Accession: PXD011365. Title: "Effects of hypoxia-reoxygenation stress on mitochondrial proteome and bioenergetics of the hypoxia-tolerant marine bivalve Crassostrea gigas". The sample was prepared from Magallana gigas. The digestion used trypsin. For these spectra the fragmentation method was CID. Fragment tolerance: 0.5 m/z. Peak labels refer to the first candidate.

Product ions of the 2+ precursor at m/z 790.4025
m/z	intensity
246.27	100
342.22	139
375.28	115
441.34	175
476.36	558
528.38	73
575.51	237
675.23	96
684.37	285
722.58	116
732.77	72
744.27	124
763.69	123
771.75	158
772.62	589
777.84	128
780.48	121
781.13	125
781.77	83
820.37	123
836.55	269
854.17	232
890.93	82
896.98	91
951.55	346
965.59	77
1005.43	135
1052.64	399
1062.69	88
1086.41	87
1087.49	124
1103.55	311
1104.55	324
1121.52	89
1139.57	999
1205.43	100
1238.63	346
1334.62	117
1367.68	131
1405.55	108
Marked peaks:
246.27  y2 +AR
375.28  y3 +E
476.36  y4 +T
575.51  y5 +V
722.58  y6 +F
836.55  y7 +N
951.55  y8 +D
1052.64  y9 +T
1139.57  y10 +S
1238.63  y11 +V
1367.68  y12 +E
684.37  y12^2+
342.22  b3 +LVE
441.34  b4 +V
528.38  b5 +S
744.27  b7 +TD
1005.43  b9 +NF
1104.55  b10 +V
1205.43  b11 +T
1334.62  b12 +E
1405.55  b13 +A
1121.52  y10-18
1087.49  b10-17
781.77  precursor-18^2+
Interpretation: LVEVSTDNFVTEAR [confident]
PTMs: none
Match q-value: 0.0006
Precursor neutral mass: 1578.790 Da
Residues whose order the peaks leave open: L1-V2